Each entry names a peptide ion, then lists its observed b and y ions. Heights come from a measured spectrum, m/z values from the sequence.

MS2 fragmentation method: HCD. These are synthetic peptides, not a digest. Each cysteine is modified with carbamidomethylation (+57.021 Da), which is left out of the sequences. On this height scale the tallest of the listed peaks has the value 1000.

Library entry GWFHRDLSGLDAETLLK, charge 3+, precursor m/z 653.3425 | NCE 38
147.113=990 "y1"
187.144=120 "y3++"
244.108=1000 "b2"
260.197=660 "y2"
373.281=140 "y3"
400.185=360 "b6++"
456.727=70 "b7++"
474.329=230 "y4"
500.243=160 "b8++"
528.754=70 "b9++"
585.296=150 "b10++"
642.810=790 "b11++"
674.408=170 "y6"
678.328=400 "b12++"
715.896=40 "y13++"
742.849=260 "b13++"
789.435=290 "y7"
799.363=240 "b6"
857.960=60 "y15++"
912.448=130 "b7"
959.541=80 "y9"
1046.573=60 "y10"
1056.501=190 "b9"
1169.585=50 "b10"
1284.612=120 "b11"

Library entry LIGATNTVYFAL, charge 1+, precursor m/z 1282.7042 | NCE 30
203.139=192 "y2"
227.175=383 "b2"
284.197=596 "b3"
355.234=362 "b4"
456.282=489 "b5"
513.271=511 "y4"
570.325=468 "b6"
612.339=596 "y5"
671.372=1000 "b7"
770.441=724 "b8"
933.504=404 "b9"

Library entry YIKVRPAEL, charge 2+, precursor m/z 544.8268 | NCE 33
132.102=50 "y1"
277.155=70 "b2"
406.753=230 "y7++"
429.234=40 "y4"
463.295=80 "y8++"
479.279=30 "b8++"
504.318=30 "b4"
585.336=130 "y5"
660.419=30 "b5"
684.404=420 "y6"
812.499=1000 "y7"
828.509=10 "b7"
925.583=100 "y8"
957.552=20 "b8"